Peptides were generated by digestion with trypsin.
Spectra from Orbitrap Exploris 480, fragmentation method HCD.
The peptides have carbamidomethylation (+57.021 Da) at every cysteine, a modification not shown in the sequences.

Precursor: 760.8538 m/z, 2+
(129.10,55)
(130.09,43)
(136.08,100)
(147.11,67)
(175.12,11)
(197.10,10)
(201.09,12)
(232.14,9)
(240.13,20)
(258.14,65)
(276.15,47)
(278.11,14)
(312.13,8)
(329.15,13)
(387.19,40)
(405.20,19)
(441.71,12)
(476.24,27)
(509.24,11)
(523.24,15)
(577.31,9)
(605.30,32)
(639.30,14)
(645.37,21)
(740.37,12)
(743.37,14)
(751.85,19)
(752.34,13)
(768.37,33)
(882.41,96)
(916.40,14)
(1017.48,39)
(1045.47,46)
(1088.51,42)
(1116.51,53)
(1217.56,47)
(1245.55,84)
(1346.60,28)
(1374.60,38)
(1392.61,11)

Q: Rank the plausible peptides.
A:
- GRDYLYNYAEEK: high

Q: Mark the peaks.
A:
136.08,Imm-Y
882.41,b7
1245.55,b10
147.11,y1
258.14,y2-H2O
129.10,y1-H2O
1116.51,b9
276.15,y2
1217.56,a10
1045.47,b8
130.09,y1-NH3
1088.51,a9
387.19,y3-H2O
1017.48,a8
1374.60,b11
768.37,b6
605.30,b5
1346.60,a11
476.24,y4
405.20,y3
751.85,precursor-H2O(2+)
523.24,b8(2+)
639.30,y5
278.11,int YN
916.40,y7
329.15,b3
752.34,precursor-NH3(2+)
201.09,int AE
740.37,a6
441.71,b7(2+)
197.10,b2-NH3
312.13,b3-NH3

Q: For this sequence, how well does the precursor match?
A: By calculation the m/z is 760.8544, which means an error of -0.8 ppm.

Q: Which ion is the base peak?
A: m/z: 136.08 | Ion: Imm-Y | Description: the immonium ion of tyrosine

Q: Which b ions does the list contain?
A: b3, b5, b6, b7, b8, b9, b10 and b11.